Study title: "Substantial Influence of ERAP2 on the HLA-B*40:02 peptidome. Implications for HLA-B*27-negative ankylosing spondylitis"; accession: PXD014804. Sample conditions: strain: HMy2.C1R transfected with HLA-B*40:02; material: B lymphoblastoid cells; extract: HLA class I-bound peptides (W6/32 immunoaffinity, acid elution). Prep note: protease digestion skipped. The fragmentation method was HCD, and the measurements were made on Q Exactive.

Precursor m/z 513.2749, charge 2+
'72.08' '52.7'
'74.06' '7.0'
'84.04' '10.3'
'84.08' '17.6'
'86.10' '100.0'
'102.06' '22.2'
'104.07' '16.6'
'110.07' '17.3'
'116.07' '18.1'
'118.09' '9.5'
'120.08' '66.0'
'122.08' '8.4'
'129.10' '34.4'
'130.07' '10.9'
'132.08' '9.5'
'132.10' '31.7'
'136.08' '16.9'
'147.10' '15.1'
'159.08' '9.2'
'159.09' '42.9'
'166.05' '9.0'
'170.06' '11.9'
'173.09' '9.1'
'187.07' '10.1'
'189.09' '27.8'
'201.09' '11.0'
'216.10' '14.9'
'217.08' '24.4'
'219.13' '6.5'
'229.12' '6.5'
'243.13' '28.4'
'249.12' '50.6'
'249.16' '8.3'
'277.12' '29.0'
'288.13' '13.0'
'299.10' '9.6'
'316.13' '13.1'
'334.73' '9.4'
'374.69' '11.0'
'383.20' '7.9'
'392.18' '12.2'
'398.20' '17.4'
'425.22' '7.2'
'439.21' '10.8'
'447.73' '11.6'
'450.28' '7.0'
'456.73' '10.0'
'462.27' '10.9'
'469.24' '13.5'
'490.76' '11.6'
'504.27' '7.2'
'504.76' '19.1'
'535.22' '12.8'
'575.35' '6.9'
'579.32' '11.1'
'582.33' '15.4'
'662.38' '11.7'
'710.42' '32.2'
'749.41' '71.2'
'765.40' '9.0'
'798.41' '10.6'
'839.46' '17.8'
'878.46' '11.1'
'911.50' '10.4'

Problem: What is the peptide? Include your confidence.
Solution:
1) WEKIAHEL, probability 99%

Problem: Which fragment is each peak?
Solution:
84.04	E-H2O immonium
84.08	K-NH3 immonium
86.10	L/I immonium
102.06	E immonium
110.07	H immonium
132.10	y1+
159.09	W immonium
243.13	y2-H2O+
288.13	a2+
316.13	b2+
374.69	b6-NH3++
383.20	b6++
398.20	y3+
439.21	b7-NH3++
447.73	b7++
450.28	KIAH internal
469.24	y4+
504.27	prec-H2O++
504.76	prec-NH3++
582.33	y5+
710.42	y6+
765.40	b6+
839.46	y7+

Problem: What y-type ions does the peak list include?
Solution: y1, y3, y4, y5, y6 and y7.

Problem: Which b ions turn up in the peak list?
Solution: b2, b6 and b7.

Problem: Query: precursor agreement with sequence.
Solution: The theoretical m/z is 513.2744, which gives an error of +1.0 ppm.

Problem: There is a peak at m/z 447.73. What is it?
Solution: m/z: 447.73 | Ion: b7++ | Description: the first 7 residues (WEKIAHE), charge 2+